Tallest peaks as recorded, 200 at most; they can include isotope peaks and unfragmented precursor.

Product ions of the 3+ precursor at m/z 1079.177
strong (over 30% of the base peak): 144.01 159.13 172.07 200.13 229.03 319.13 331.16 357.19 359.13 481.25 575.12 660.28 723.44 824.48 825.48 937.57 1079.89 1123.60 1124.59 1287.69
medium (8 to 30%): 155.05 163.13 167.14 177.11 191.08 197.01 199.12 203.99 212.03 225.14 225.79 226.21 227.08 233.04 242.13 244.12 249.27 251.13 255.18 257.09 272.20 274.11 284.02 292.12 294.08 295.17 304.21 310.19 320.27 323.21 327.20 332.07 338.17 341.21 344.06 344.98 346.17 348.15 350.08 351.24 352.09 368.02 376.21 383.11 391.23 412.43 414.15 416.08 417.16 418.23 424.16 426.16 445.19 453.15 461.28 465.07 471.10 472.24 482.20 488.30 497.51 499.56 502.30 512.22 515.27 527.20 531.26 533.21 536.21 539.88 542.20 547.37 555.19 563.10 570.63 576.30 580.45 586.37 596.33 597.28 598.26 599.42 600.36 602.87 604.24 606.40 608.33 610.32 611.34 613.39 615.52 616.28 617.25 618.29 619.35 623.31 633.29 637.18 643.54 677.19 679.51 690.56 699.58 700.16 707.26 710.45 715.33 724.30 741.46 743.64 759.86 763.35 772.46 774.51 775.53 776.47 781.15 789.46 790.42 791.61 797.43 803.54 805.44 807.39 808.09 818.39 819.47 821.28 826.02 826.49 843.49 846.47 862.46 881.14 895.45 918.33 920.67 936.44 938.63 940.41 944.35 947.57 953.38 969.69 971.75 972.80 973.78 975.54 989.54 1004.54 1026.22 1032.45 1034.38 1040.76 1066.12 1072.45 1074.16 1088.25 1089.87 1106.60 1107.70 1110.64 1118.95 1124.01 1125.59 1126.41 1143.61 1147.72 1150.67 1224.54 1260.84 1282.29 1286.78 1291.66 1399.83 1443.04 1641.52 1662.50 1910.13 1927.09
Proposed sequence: (carb)-QGFGNIDGEYWLGLENIYWLTNQGNYK, good, 90%
Chemical formula: C149H207N37O45 | Theoretical neutral mass: 3234.5047 Da | Order taken from the database: G4-N5, G8-L14, E15-N16, N22-Q23, Y26-K27
Fragment ions:
* 144.01 = a1+
* 159.13 = imm W
* 172.07 = b1+
* 229.03 = b2+
* 310.19 = y2+
* 359.13 = b3-NH3+
* 376.21 = b3+
* 424.16 = y3+
* 481.25 = y4+
* 482.20 = y4+ 13C
* 547.37 = b5+
* 660.28 = b6+
* 723.44 = y6+
* 724.30 = y6+ 13C
* 775.53 = b7+
* 776.47 = b7+ 13C
* 797.43 = b14++
* 824.48 = y7+
* 825.48 = y7+ 13C
* 937.57 = y8+
* 938.63 = y8+ 13C
* 975.54 = b17++
* 1106.60 = y9-NH3+ or b10-H2O+
* 1123.60 = y9+
* 1286.78 = y10+
* 1399.83 = y11+

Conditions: The sample was digested using trypsin. These are HCD spectra. Fragment m/z values are accurate only to about 0.5.